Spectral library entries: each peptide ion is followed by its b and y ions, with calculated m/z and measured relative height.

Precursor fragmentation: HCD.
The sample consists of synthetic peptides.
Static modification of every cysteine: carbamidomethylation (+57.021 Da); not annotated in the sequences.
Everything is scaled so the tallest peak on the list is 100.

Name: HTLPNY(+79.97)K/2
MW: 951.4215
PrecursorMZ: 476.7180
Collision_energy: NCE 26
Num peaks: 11
147.113 13 y1
239.114 68 b2
352.198 16 b3
390.142 12 y2
403.665 2 b6²⁺
504.185 6 y3
563.294 7 b5
601.238 100 y4
714.322 72 y5
806.323 12 b6
815.370 63 y6

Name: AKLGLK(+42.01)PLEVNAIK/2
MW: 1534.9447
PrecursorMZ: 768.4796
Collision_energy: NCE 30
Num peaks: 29
147.113 17 y1
200.139 30 b2
260.197 9 y2
313.223 20 b3
331.234 5 y3
370.245 7 b4
445.277 10 y4
483.329 10 b5
496.811 3 b9²⁺
527.319 6 y9²⁺
544.345 8 y5
546.345 2 b10²⁺
603.366 6 b11²⁺
638.885 7 b12²⁺
653.434 34 b6
668.914 8 y12²⁺
673.388 5 y6
732.961 6 y13²⁺
786.472 3 y7
863.571 2 b8
883.525 100 y8
992.614 7 b9
1053.630 22 y9
1166.714 7 y10
1205.725 3 b11
1223.736 30 y11
1276.762 8 b12
1336.820 12 y12
1389.846 3 b13

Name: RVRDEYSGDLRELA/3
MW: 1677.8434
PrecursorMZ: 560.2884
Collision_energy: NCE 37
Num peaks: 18
203.139 4 y2
206.643 4 b3²⁺
256.177 2 b2
264.156 49 b4²⁺
328.677 20 b5²⁺
410.209 2 b6²⁺
453.725 3 b7²⁺
482.236 6 b8²⁺
488.283 4 y4
527.305 3 b4
539.749 100 b9²⁺
596.291 9 b10²⁺
601.367 61 y5
761.878 2 y13²⁺
773.415 14 y7
860.447 17 y8
1023.511 8 y9
1152.553 8 y10

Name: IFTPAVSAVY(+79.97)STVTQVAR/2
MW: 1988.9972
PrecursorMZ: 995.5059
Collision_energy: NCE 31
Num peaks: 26
175.119 10 y1
246.156 12 y2
261.160 28 b2
345.224 8 y3
362.207 11 b3
473.283 6 y4
530.297 4 b5
574.331 20 y5
602.292 2 y10²⁺
629.366 6 b6
637.811 2 y11²⁺
673.399 8 y6
681.327 2 y12²⁺
730.861 3 y13²⁺
774.447 7 y7
814.906 62 y15²⁺
861.479 22 y8
865.430 13 y16²⁺
1104.509 56 y9
1203.577 46 y10
1274.614 47 y11
1317.613 10 b12
1361.646 100 y12
1460.714 18 y13
1531.752 8 y14
1628.804 22 y15

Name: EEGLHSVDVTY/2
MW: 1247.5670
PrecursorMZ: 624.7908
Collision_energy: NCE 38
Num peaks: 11
182.081 100 y1
259.092 4 b2
283.129 52 y2
316.114 6 b3
429.198 2 b4
566.257 28 b5
653.289 22 b6
752.357 9 b7
867.384 70 b8
966.453 14 b9
1067.500 1 b10

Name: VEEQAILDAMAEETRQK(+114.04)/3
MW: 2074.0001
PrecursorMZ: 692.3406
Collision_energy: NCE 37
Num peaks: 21
131.081 2 y1²⁺
229.118 98 b2
261.156 20 y1
358.161 10 b3
389.214 5 y2
486.219 7 b4
545.315 18 y3
557.257 25 b5
646.363 65 y4
670.341 18 b6
775.406 52 y5
783.425 3 b7
898.452 8 b8
904.448 66 y6
969.489 7 b9
975.485 100 y7
1106.526 32 y8
1177.563 24 y9
1292.590 33 y10
1405.674 21 y11
1518.758 5 y12

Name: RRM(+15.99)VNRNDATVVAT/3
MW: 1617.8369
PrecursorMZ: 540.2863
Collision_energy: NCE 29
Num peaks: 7
120.066 76 y1
191.103 62 y2
529.767 29 b8²⁺
615.810 10 b10²⁺
665.344 100 b11²⁺
714.878 95 b12²⁺
750.397 48 b13²⁺

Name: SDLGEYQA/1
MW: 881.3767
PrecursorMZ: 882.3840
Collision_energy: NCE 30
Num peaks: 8
203.066 24 b2
218.114 54 y2
316.150 36 b3
373.172 48 b4
381.177 68 y3
502.214 100 b5
665.278 54 b6
793.336 13 b7

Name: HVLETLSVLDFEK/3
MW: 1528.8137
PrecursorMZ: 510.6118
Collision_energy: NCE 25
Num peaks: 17
147.113 14 y1
237.135 9 b2
326.171 9 y5²⁺
375.705 7 y6²⁺
390.716 16 b7²⁺
419.221 7 y7²⁺
423.224 9 y3
475.763 5 y8²⁺
479.261 9 b4
538.251 37 y4
580.309 65 b5
651.335 100 y5
693.393 21 b6
750.403 35 y6
780.425 14 b7
837.435 95 y7
879.493 7 b8